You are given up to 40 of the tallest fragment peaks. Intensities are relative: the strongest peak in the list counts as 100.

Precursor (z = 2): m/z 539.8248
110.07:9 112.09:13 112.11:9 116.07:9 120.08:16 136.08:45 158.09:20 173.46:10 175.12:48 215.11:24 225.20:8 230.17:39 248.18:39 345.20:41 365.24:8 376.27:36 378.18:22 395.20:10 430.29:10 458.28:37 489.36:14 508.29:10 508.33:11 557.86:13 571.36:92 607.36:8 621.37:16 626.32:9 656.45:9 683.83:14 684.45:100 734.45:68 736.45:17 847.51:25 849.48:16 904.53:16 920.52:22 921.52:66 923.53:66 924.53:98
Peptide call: [TMT6plex]-DLLLYGR
Posterior probability: 0.99
Calculated monoisotopic mass: 1077.6385 Da | Error: -3.2 ppm | Explained intensity: 56% | Bond coverage: 6 of 6 | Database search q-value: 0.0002 | Protein: Uridine nucleosidase-like protein (CTHT_0053140, G0SDV6) | Position in protein: 824-830 | Stretches of unproven order: none
Fragment assignments: {"imm. R-NH3": 112.09, "imm. Y": 136.08, "y1-NH3": 158.09, "y1": 175.12, "y2-NH3": 215.11, "whole tag": 230.17, "b1": 345.20, "y3-NH3": 378.18, "y3": 395.20, "a2": 430.29, "b2": 458.28, "y4": 508.29, "b3": 571.36, "y5": 621.37, "a4": 656.45, "b4": 684.45, "y6": 734.45, "b5": 847.51, "b6": 904.53}

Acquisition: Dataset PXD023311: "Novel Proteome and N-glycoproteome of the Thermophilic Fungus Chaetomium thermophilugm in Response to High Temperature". The biological source of the sample is Thermochaetoides thermophila. The sample: strain: CGMCC 3.17990; material: mycelium; medium: CCM medium; time: 3 days growth; temperature: 30, 50 and 55 °C mixed in one TMT set; fraction: 14. The protein sample was treated with trypsin for digestion. The measurements used Q Exactive Plus as the mass spectrometer and HCD for fragmentation.